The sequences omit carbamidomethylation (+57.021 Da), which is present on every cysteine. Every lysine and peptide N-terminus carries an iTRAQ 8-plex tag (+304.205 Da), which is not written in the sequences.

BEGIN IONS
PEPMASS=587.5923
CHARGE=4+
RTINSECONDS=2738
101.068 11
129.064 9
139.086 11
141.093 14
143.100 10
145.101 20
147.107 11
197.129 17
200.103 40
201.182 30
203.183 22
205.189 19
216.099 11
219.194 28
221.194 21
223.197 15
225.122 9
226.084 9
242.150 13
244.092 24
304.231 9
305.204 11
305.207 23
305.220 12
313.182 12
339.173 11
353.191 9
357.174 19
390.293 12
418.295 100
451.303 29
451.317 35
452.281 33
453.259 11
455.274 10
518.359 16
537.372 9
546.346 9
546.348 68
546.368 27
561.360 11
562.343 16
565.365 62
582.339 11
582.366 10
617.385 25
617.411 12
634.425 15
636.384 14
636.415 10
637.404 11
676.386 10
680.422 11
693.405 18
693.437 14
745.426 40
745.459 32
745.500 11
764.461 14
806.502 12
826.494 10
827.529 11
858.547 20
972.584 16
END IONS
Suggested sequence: LQAQLNELQAQLNQK
ID confidence: high
Modified residues: only the fixed ones | Elemental formula: C88[13C]14H175N29[15N]2O31 | Calculated monoisotopic mass: 2346.3481 Da | Precursor mass error: -3.4 ppm | Share of listed intensity explained: 33% | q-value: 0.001 | Protein's organism: Felis catus | Order not shown by the fragments: E7-Q11, L12-Q14
Peak assignments: 451.317 y(1), 806.502 y(4), 745.426 y(10)^2, 418.295 b(1), 546.348 b(2), 617.385 b(3), 745.459 b(4), 858.547 b(5), 972.584 b(6), 562.343 y(2)-17, 676.386 y(3)-17, 518.359 a(2), 357.174 internal-LNE

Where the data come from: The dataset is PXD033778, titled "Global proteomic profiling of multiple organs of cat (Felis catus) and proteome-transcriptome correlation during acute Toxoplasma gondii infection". Species of origin: Felis catus. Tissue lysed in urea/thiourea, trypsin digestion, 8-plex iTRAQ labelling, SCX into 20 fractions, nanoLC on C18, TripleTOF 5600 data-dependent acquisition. Sample conditions: time: 7 days post-infection. Protein digestion was performed with trypsin. The data come from TripleTOF 5600.